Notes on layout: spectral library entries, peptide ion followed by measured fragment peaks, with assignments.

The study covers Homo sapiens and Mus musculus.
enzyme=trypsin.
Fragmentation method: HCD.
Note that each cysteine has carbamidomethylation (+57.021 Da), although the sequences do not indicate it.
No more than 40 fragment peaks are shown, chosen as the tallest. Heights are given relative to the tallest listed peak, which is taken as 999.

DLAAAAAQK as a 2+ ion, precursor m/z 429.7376
110.071 70
115.086 52 internal AA-CO
129.103 77 y1-H2O
130.087 41 y1-NH3
136.076 122
143.082 67 internal AA
147.113 58 y1
152.071 53
162.054 32
175.120 82
181.539 29
183.112 79
197.130 37
200.104 35 internal AQ
201.123 999 a2
214.119 82 internal AAA
229.118 400 b2
240.136 26
257.161 66 y2-H2O
258.145 81 y2-NH3
268.477 33
275.173 86 y2
285.157 86 internal AAAA
300.155 105 b3
346.211 64 y3
356.193 37
413.214 35
417.247 99 y4
453.769 57
455.211 32
488.284 188 y5
559.318 214 y6
619.279 35
624.853 33
630.355 529 y7
661.366 35
Conf.: almost certain, 99%

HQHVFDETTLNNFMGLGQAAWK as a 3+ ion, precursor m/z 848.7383
110.071 430 immonium H
120.081 390 immonium F
129.102 416 y1-H2O
136.076 175
147.113 263 y1
159.091 310 immonium W
187.144 282
195.088 174
333.193 241 y2
399.217 161
447.198 184 b7++
488.716 267 b8-H2O++
497.722 171 b8++
530.233 466
539.241 601 b9-H2O++
548.246 197 b9++
611.345 179
660.347 462 y6
661.811 244 b11++
710.317 231 b12-NH3++
718.305 250
718.832 434 b12++
719.321 195
757.386 336
764.349 163 b6
773.432 177 y7
777.405 198
792.364 356 b13++
819.353 288
829.333 245
830.459 999 y8
893.383 214 b7
961.492 957 y9
1077.475 227 b9-H2O
1095.482 186 b9
1108.555 416 y10
1164.541 195
1208.579 184 b10
1222.608 260 y11
1336.649 269 y12
Conf.: almost certain, 99%

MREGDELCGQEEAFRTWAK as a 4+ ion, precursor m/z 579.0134
110.071 83
120.080 134 immonium F
129.102 266 y1-H2O
130.086 169 y1-NH3
133.043 390 immonium C(cam)
136.075 152
147.113 280 y1
159.091 76 immonium W
173.128 217
175.119 74
185.165 65
186.087 111 internal GQ
197.128 75
201.123 162 y2-NH3
218.149 99 y2
393.185 107
494.898 75 y12+++
504.765 66 y8++
505.269 82 y8++ isotope
564.975 82
569.289 133 y9++
570.823 93
573.630 70
589.239 370 b5
624.809 118
633.315 95 y10++
661.827 580 y11++
690.280 90
718.281 999 b6
733.331 159 y12-NH3++
741.842 706 y12++
757.456 117
803.365 114 a7
808.448 71 y6
831.364 362 b7
879.480 127 y7
946.521 136
957.573 140
1008.523 124 y8
1137.570 163 y9
Conf.: almost certain, 99%

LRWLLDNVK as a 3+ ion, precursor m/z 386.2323
110.071 90
120.080 129
129.102 352 y1-H2O
130.065 227
130.086 268 y1-NH3
136.075 107
141.066 71
147.113 459 y1
159.077 436
159.092 150 immonium W
186.123 115
187.070 79
198.127 231
228.640 110 b3++
230.077 443 internal DN
246.181 209 y2
253.166 425 b2-NH3
270.192 425 b2
271.184 999
323.846 178
327.725 77
329.145 74 internal DNV
343.152 151
344.240 158
355.672 124
360.224 210 y3
398.214 96
412.303 66
414.233 82
428.277 315 a3
436.740 126
456.271 442 b3
458.228 72 y4-NH3
475.250 841 y4
485.267 265
522.305 103 y8++
541.360 350 a4
569.355 753 b4
588.335 513 y5
710.341 82
Conf.: almost certain, 99%

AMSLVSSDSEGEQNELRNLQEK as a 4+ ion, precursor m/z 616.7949
127.086 556
129.102 244 y1-H2O
130.086 133 y1-NH3
136.076 161
147.113 291 y1
173.128 346 internal SL-CO
175.071 106 internal SS
175.090 483 a2
185.165 342 internal LV-CO
201.124 318 internal SL
203.085 212 b2
213.160 213 internal LV
258.145 109 y2-H2O
272.111 104
276.156 136 y2
290.120 131 b3
359.193 210
385.191 178 b4-H2O
546.269 143
572.308 109 y9++
583.966 105
587.291 93
599.315 149
600.299 338
627.829 138 y10-NH3++
631.839 105
636.338 183 y10++
700.862 163 y11++
720.862 100 y12-NH3++
729.371 999 y12++
753.379 229
784.884 127 y13-H2O++
793.890 255 y13++
818.899 333
837.407 362 y14++
894.925 152 y15++
895.412 137
938.433 131 y16++
972.947 133 y17-H2O++
981.953 280 y17++
Conf.: almost certain, 99%